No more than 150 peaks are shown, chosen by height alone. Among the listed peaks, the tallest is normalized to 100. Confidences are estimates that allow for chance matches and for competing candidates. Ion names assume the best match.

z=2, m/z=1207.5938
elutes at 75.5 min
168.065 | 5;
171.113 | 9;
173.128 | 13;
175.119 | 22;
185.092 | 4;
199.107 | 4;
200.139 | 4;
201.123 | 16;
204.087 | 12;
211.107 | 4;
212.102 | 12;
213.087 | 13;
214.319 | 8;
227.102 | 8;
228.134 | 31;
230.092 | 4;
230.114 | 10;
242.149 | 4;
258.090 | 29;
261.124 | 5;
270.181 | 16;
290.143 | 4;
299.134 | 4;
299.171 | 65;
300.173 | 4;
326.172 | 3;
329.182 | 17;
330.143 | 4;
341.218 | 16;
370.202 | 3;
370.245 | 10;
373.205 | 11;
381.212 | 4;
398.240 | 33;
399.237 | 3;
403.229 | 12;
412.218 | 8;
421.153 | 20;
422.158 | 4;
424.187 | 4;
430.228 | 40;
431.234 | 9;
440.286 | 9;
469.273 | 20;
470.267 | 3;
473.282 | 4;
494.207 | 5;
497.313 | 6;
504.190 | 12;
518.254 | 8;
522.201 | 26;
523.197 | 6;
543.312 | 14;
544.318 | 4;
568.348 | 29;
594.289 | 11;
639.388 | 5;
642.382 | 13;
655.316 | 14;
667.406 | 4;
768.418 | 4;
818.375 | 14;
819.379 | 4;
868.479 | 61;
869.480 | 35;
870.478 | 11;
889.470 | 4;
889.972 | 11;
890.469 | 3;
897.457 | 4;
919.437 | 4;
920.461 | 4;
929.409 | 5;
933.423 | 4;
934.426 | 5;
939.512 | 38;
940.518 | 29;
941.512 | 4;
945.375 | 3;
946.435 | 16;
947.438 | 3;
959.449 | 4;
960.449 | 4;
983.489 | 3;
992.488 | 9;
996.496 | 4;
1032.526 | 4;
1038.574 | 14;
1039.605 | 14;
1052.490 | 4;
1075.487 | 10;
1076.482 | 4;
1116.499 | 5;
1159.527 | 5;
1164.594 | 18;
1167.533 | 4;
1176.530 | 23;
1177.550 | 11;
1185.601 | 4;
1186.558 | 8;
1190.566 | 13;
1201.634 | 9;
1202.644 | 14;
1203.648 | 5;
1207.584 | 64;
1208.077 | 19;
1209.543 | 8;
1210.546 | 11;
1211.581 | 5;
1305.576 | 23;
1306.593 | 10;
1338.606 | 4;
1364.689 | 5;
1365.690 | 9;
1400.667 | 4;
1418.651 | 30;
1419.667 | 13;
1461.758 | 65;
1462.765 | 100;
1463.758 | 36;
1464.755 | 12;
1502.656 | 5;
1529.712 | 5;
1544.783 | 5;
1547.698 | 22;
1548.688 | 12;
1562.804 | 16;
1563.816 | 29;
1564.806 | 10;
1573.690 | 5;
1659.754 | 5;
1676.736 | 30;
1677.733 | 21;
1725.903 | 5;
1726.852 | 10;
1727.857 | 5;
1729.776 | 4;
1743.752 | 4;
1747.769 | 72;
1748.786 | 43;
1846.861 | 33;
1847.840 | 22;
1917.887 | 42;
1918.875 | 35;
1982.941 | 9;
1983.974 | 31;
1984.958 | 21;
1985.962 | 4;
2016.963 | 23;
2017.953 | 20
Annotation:
mz,ion
175.119,y(1) +R
290.143,y(2) +D
403.229,y(3) +I
518.254,y(4) +D
655.316,y(5) +H
818.375,y(6) +Y
946.435,y(7) +Q
1075.487,y(8) +E
1176.530,y(9) +T
1305.576,y(10) +E
1418.651,y(11) +L
1547.698,y(12) +E
1676.736,y(13) +E
1747.769,y(14) +A
1846.861,y(15) +V
1917.887,y(16) +A
959.449,y(16)²⁺
2016.963,y(17) +V
228.134,b(2) +VQ
299.171,b(3) +A
398.240,b(4) +V
497.313,b(5) +V
568.348,b(6) +A
667.406,b(7) +V
929.409,y(7)-NH3
1400.667,y(11)-H2O
1729.776,y(14)-H2O
211.107,b(2)-NH3
381.212,b(4)-NH3
200.139,a(2)
370.245,a(4)
242.149,internal AVA
270.181,internal AVV
341.218,internal AVVA
300.173,b(3) iso1
819.379,y(6) iso1
947.438,y(7) iso1
1076.482,y(8) iso1
1548.688,y(12) iso1
1677.733,y(13) iso1
1748.786,y(14) iso1
1918.875,y(16) iso1
2017.953,y(17) iso1
Plausible peptides:
1) VQAVVAVAEELETEQYHDIDR (secure)
Mass error: -1.3 ppm | Intensity explained: 37% | Species: Dreissena polymorpha | Order not fixed by the main ion series: V1-Q2

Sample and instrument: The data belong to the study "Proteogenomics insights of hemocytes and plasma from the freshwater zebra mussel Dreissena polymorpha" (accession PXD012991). Species sampled: Dreissena polymorpha. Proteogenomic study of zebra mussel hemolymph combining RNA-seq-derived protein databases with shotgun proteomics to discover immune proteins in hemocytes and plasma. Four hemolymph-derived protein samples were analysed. Cleaved with trypsin. The spectra were recorded on Q Exactive.